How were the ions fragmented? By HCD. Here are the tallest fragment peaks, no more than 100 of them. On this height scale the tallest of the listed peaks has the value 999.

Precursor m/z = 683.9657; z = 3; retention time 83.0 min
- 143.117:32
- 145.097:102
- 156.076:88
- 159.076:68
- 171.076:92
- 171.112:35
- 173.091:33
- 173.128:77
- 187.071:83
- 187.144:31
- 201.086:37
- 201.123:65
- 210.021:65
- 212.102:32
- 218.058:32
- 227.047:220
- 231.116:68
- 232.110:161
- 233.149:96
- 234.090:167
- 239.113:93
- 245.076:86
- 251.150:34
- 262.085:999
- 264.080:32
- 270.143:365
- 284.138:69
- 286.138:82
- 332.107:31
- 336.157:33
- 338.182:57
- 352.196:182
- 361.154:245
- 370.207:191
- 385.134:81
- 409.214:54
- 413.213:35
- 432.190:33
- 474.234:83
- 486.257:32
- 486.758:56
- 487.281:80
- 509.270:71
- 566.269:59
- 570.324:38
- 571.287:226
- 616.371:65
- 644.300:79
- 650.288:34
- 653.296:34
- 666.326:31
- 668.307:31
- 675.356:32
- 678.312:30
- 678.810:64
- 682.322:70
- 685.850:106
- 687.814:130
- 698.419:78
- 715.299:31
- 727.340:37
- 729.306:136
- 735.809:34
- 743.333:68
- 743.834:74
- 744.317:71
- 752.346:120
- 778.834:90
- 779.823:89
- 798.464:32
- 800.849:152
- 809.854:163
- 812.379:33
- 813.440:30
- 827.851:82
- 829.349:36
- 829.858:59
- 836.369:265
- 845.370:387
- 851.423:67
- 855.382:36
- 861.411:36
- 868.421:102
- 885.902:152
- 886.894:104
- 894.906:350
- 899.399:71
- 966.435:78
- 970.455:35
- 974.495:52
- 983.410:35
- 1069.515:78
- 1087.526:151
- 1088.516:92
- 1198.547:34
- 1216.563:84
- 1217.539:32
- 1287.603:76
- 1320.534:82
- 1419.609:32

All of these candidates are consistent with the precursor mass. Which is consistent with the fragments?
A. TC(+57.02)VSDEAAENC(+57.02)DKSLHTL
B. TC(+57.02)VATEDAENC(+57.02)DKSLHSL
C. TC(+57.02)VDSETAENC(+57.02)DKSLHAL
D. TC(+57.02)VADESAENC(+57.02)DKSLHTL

Option: D; peptide: TC(+57.02)VADESAENC(+57.02)DKSLHTL. Looking at matched b and y ions, we get 13 for A, 6 for B, 4 for C and 17 for D.

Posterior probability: 0.99
Explained peaks: 262.09 [b2], 845.37 [y15^2], 894.91 [y16^2], 836.37 [y15-18^2], 361.15 [b3], 370.21 [y3], 352.20 [y3-18], 234.09 [a2], 809.85 [y14^2], 800.85 [y14-18^2], 885.90 [y16-18^2], 1087.53 [y9], 687.81 [y12^2], 752.35 [y13^2], 233.15 [y2], 239.11 [internal-HT], 245.08 [internal-DE], 1216.56 [y10], 187.07 [internal-AD], 286.14 [internal-VAD], 644.30 [y11^2], 698.42 [y6], 1069.52 [y9-18], 173.13 [internal-SL-28], 1287.60 [y11], 743.83 [y13-17^2], 159.08 [internal-SA], 743.33 [y13-18^2], 201.12 [internal-SL], 678.81 [y12-18^2], 338.18 [internal-SLH], 570.32 [y5], 201.09 [internal-AE], 171.11 [internal-VA], 251.15 [internal-LH], 1198.55 [y10-18], 173.09 [internal-AE-28], 432.19 [b4], 143.12 [internal-VA-28], 332.11 [internal-DES], 813.44 [y7]